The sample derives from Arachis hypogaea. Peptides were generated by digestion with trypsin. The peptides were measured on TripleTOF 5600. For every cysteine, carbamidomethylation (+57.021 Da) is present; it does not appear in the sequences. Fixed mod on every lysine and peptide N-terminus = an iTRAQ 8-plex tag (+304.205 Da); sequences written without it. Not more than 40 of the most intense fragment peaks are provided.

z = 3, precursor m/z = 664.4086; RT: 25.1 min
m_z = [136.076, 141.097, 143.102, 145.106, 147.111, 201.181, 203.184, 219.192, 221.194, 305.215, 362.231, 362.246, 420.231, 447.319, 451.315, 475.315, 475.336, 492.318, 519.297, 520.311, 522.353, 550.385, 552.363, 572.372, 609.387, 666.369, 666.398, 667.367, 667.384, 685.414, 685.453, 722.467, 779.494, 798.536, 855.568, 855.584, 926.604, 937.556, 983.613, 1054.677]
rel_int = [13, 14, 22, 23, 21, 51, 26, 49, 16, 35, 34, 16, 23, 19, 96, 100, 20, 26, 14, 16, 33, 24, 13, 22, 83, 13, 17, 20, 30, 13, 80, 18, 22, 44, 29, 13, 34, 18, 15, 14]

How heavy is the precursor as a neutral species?
Taking the proton mass 1.00728 off the m/z and then multiplying by 3 gives 1990.204 Da.

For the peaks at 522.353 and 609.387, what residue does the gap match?
Taking the difference yields 87.034, in agreement with serine (S), residue mass 87.032.

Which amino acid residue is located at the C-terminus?
That is lysine (K).

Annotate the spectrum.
{"y_1 +K": 451.315, "y_2 +A": 522.353, "y_3 +S": 609.387, "y_4 +I": 722.467, "y_5 +G": 779.494, "y_7 +GT": 937.556, "b_1 +G": 362.231, "b_2 +I": 475.315, "b_3 +P": 572.372, "b_4 +I": 685.453, "b_5 +I": 798.536, "b_6 +G": 855.568, "b_7 +A": 926.604, "b_8 +G": 983.613, "a_2": 447.319}

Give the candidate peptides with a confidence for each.
GIPIIGAGAGTGISAK
Reliability: 99%

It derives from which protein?
Uncharacterized protein (Ahy_A01g004804, A0A445EXA4), residues 587 to 602.

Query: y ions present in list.
y1, y2, y3, y4, y5 and y7.

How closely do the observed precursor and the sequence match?
Using the theoretical m/z of 664.4085, one obtains an error of +0.2 ppm.

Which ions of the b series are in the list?
b1, b2, b3, b4, b5, b6, b7 and b8.